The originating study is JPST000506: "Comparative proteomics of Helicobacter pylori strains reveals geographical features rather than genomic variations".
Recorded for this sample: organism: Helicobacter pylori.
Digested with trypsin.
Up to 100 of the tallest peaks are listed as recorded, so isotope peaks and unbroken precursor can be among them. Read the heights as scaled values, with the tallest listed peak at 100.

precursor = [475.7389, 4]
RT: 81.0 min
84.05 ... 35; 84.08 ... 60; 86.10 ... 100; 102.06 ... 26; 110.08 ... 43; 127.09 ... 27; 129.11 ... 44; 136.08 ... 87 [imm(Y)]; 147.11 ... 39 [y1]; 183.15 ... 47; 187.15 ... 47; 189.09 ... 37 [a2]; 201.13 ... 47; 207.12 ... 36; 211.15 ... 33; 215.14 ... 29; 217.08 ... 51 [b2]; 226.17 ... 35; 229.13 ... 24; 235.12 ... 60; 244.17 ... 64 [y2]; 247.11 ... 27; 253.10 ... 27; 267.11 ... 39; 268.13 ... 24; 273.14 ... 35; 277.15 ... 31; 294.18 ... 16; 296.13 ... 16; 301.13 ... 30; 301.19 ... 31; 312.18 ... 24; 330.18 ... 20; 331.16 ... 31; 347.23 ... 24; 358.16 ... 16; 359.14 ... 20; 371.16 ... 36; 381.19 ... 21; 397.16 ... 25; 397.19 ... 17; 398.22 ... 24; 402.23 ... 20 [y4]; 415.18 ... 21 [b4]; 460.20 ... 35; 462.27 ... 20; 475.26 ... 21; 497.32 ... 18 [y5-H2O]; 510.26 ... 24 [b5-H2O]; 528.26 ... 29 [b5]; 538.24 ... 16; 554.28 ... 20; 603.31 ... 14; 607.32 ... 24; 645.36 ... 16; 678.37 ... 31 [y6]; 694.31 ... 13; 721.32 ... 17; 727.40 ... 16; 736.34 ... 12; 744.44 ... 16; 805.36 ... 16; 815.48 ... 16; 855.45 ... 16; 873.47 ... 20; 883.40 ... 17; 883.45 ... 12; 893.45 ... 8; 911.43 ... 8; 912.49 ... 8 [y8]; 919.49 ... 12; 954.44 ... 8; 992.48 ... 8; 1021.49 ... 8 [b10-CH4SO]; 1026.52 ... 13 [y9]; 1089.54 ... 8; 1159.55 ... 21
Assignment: TDTPIM[Oxidation]AQNPHYISAPK [0.99]
Molecular formula: C83H130N22O27S | Monoisotopic mass: 1898.9196 Da | Precursor mass error: +3.6 ppm | Bonds covered: 9 of 16 | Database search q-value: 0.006 | Observed mass: 1898.926 Da | Residues whose order the peaks leave open: T1-D2, T3-P4, M6-Q8, P10-H11, Y12-I13, S14-A15